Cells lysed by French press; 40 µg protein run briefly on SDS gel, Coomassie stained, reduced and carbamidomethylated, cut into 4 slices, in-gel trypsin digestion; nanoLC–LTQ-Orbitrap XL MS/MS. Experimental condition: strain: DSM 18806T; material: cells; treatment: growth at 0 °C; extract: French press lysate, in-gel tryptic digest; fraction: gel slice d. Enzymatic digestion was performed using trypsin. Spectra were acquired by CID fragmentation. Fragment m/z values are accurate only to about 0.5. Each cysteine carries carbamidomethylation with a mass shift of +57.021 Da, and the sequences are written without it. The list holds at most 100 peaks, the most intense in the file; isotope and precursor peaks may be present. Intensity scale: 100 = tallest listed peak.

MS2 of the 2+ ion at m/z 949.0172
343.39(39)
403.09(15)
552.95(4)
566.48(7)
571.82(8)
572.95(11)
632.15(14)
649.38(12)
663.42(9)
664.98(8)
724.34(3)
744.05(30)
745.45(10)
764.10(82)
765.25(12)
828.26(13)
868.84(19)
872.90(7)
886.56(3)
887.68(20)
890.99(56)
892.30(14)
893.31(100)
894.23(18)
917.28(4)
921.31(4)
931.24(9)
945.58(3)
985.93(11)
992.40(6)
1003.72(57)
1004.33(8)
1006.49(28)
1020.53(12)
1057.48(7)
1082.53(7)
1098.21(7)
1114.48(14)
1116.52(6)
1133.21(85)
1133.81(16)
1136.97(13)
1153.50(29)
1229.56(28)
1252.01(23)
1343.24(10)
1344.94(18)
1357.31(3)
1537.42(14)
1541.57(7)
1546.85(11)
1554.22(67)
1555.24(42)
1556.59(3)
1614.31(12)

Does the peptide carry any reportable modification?
No reportable modification.

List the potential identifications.
ELIDCLFLEPNPIPVK (0.99)

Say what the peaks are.
y3 = 343.39; y6-H2O = 649.38; b6 = 744.05; y7 = 764.10; y7 13C = 765.25; y14++ = 828.26; b7 = 890.99; y8 = 893.31; y8 13C = 894.23; b8 = 1004.33; y9 = 1006.49; b9 = 1133.21; y10 = 1153.50; y13 = 1541.57

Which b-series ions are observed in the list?
b6, b7, b8 and b9.

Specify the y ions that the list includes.
y3, y7, y8, y9, y10, y13 and y14.